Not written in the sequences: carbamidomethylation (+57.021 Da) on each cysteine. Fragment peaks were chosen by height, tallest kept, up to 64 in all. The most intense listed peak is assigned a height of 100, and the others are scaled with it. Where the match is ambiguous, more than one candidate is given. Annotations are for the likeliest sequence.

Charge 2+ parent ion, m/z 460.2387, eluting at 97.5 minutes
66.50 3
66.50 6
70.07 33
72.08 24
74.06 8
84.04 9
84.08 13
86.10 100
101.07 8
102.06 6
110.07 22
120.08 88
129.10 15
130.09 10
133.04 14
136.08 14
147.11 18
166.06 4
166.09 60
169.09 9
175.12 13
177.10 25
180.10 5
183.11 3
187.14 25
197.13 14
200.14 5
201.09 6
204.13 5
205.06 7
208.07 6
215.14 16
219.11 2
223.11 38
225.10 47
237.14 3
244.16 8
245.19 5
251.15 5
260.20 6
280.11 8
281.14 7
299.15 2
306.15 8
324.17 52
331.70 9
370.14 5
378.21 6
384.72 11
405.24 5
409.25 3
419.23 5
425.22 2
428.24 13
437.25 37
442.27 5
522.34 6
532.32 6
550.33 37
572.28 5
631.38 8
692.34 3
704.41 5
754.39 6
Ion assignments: y1 +F = 166.09 | y2 +G = 223.11 | y3 +M[Oxidation] = 370.14 | b2 +SH = 225.10 | b3 +V = 324.17 | b4 +L = 437.25 | b5 +L = 550.33 | b7 +M[Oxidation]G = 754.39 | y4-64 = 419.23 | y6-64 = 631.38 | b5-18 = 532.32 | a4 = 409.25 | a5 = 522.34 | prec-64(2+) = 428.24 | internal M[Oxidation]G = 205.06 | internal HV = 237.14 | immonium V = 72.08 | immonium L/I = 86.10 | immonium H = 110.07 | immonium F = 120.08
Leading candidate: SHVLLM[Oxidation]GF (confidence 99%)
Modifications: oxidation on M6; Formula: C42H66N10O11S; Error: -0.5 ppm; Backbone bonds with an ion: 6 of 7; From protein: Serine/threonine-protein kinase RIO1 (Riok1, Q922Q2); Location: 271-278; Organism: Mus musculus; Termini: one end was not made by the enzyme; Order taken from the database: S1-H2

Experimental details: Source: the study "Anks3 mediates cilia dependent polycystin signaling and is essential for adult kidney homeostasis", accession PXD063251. In terms of species, the sample is from Mus musculus. Conditions of this sample: strain: Pkd1 flox/flox; Pax8rtTA; TetOCre; material: primary kidney cell culture; extract: anti-Anks3 immunoprecipitate, 75 kDa gel band. Proteins were cut into peptides with trypsin. MS/MS acquired on Q Exactive Plus.